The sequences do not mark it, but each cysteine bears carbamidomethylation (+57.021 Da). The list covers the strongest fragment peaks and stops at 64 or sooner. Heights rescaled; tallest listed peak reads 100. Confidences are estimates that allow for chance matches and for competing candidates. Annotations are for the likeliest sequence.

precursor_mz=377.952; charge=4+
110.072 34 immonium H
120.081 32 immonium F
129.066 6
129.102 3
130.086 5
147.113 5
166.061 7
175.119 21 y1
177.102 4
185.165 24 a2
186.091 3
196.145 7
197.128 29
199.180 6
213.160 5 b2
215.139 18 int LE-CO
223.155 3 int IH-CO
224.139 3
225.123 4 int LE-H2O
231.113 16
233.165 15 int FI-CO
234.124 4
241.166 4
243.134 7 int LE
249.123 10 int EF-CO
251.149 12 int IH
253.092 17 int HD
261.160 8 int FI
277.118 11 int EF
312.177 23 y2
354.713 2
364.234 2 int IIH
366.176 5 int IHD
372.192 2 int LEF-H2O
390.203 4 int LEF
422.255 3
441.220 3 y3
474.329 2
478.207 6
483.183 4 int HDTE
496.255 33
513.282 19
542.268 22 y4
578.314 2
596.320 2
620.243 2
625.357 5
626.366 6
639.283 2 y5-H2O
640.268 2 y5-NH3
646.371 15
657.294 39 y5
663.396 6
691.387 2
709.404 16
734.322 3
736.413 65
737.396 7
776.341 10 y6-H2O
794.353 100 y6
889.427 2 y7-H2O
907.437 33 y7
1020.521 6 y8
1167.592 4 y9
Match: VLEFIIHDTEHR (confident)
PTMs: none
Formula: C68H105N19O20
Theoretical neutral mass: 1507.7783 Da
Share of listed intensity explained: 62%
Precursor neutral mass: 1507.779 Da
Stretches of unproven order: V1-L2

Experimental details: Species listed for the study: Spodoptera frugiperda and Trichoplusia ni. Proteins were subjected to digestion with trypsin. Where isotope peaks gave a fragment's charge, it was converted to its singly charged m/z.